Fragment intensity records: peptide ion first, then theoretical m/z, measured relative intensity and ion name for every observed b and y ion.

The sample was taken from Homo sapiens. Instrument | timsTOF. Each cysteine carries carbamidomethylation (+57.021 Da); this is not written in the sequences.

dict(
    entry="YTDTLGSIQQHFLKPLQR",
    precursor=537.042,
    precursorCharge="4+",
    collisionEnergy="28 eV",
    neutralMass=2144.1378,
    peak_mz=[321.2083, 416.2616, 481.1929, 513.3143, 519.8140, 583.8433, 641.4093, 647.8726, 704.4146, 738.3304, 747.9306, 754.4934, 776.4413, 832.9834, 901.5618, 941.0207, 1038.6207],
    rel_int=[10000, 3472, 3213, 3315, 5752, 7617, 4041, 6270, 4146, 3989, 3782, 1865, 5957, 2487, 3574, 3938, 2383],
    annotation=["y_5(2+)", "y_3", "b_4", "y_4", "y_8(2+)", "y_9(2+)", "y_5", "y_10(2+)", "y_11(2+)", "b_7", "y_12(2+)", "y_6", "y_13(2+)", "y_14(2+)", "y_7", "y_16(2+)", "y_8"]
)

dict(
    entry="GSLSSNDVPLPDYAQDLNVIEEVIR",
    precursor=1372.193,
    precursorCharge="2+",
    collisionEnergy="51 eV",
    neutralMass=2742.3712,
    peak_mz=[387.2714, 645.3566, 760.3472, 857.5091, 970.4840, 971.5520, 1345.6271],
    rel_int=[8442, 6885, 10000, 7144, 9741, 7271, 5063],
    annotation=["y_3", "y_5", "b_8", "y_7", "b_10", "y_8", "b_13"]
)

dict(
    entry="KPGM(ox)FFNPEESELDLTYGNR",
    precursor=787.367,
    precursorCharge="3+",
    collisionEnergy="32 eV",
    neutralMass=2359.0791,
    peak_mz=[289.1619, 346.1833, 419.6995, 430.2119, 476.2484, 509.2467, 532.7471, 540.7697, 584.2856, 597.2684, 610.2944, 640.7844, 648.8069, 705.3057, 723.3784, 724.3487, 761.8478, 761.8546, 819.3613, 838.3916, 838.4053, 875.9033, 926.4271, 951.4894, 1036.4695, 1064.4869, 1080.5320, 1167.5641, 1193.5295, 1280.5616, 1296.6067, 1522.7020],
    rel_int=[3230, 6094, 7344, 3699, 4792, 6509, 5000, 6406, 4011, 4949, 7134, 5884, 5000, 10000, 8853, 3176, 3386, 1666, 6196, 6665, 7554, 3906, 2708, 3125, 2188, 4949, 3230, 3386, 2864, 2969, 3230, 1615],
    annotation=["y_2", "y_3", "b_7(2+)", "b_4", "y_8(2+)", "y_4", "b_9(2+)", "y_9(2+)", "y_10(2+)", "b_10(2+)", "y_5", "b_11(2+)", "y_11(2+)", "b_12(2+)", "y_6", "b_6", "b_13(2+)", "y_13(2+)", "b_14(2+)", "b_7", "y_7", "b_15(2+)", "b_16(2+)", "y_8", "b_18(2+)", "b_9", "y_9", "y_10", "b_10", "b_11", "y_11", "y_13"]
)

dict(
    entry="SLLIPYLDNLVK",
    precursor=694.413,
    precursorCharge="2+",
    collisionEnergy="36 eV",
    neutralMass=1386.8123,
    peak_mz=[201.1234, 246.1812, 314.2074, 359.2653, 427.2915, 473.3082, 524.3442, 588.3351, 687.4076, 701.4192, 864.4825, 915.5186, 961.5353, 1074.6194, 1142.6456, 1187.7035],
    rel_int=[297, 1050, 5928, 429, 1045, 908, 187, 402, 352, 1749, 1061, 242, 10000, 611, 275, 473],
    annotation=["b_2", "y_2", "b_3", "y_3", "b_4", "y_4", "b_5", "y_5", "b_6", "y_6", "y_7", "b_8", "y_8", "y_9", "b_10", "y_10"]
)

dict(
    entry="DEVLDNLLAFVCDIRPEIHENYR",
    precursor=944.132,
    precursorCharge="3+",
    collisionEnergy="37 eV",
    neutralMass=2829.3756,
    peak_mz=[245.0768, 344.1452, 457.2293, 572.2562, 607.3073, 663.8493, 686.2991, 718.3267, 721.3628, 799.3832, 801.3781, 831.4108, 850.9123, 912.4673, 924.4465, 959.9651, 960.4534, 983.5044, 1016.5071, 1057.5061, 1073.0491, 1130.0706, 1130.5729, 1187.5841, 1229.6412, 1244.1261],
    rel_int=[6069, 4702, 5654, 5117, 3572, 7500, 2440, 2976, 3630, 2620, 1846, 4226, 7202, 5239, 8633, 7500, 6548, 2798, 7915, 7085, 5239, 3691, 3870, 10000, 5771, 4702],
    annotation=["b_2", "b_3", "b_4", "b_5", "y_9(2+)", "y_10(2+)", "b_6", "y_5", "y_11(2+)", "b_7", "y_12(2+)", "y_6", "y_13(2+)", "b_8", "y_14(2+)", "y_15(2+)", "y_7", "b_9", "y_16(2+)", "y_8", "y_17(2+)", "y_18(2+)", "b_10", "y_19(2+)", "b_11", "y_20(2+)"]
)

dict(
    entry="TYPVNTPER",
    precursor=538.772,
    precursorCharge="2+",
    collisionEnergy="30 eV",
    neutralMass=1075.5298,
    peak_mz=[265.1183, 362.1711, 401.2143, 502.2620, 616.3049, 715.3734, 773.3828, 812.4261, 902.4254],
    rel_int=[4854, 3252, 3398, 4758, 6846, 7329, 3738, 10000, 3738],
    annotation=["b_2", "b_3", "y_3", "y_4", "y_5", "y_6", "b_7", "y_7", "b_8"]
)

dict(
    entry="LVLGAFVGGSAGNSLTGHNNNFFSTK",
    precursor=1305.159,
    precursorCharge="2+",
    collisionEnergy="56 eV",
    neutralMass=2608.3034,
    peak_mz=[335.1925, 454.3024, 482.2609, 601.3708, 700.4392, 757.4607, 814.4822, 857.4152, 901.5142, 1165.5385, 1266.5862],
    rel_int=[9229, 7910, 9448, 10000, 4175, 5054, 5605, 6372, 5386, 3625, 3735],
    annotation=["y_3", "b_5", "y_4", "b_6", "b_7", "b_8", "b_9", "y_7", "b_10", "y_10", "y_11"]
)

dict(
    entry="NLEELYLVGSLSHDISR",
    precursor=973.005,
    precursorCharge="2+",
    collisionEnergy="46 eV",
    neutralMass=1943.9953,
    peak_mz=[357.1768, 375.2350, 486.2195, 599.3035, 627.3209, 714.3529, 762.3668, 827.4370, 875.4509, 914.4690, 971.4905, 974.5193, 1070.5588, 1183.6429, 1318.6890, 1346.7063, 1570.7748, 1588.8330],
    rel_int=[2500, 3472, 10000, 2686, 2314, 1250, 1945, 1620, 3103, 2593, 2130, 4583, 3103, 1528, 3472, 2037, 2268, 1111],
    annotation=["b_3", "y_3", "b_4", "b_5", "y_5", "y_6", "b_6", "y_7", "b_7", "y_8", "y_9", "b_8", "y_10", "y_11", "b_12", "y_12", "b_14", "y_14"]
)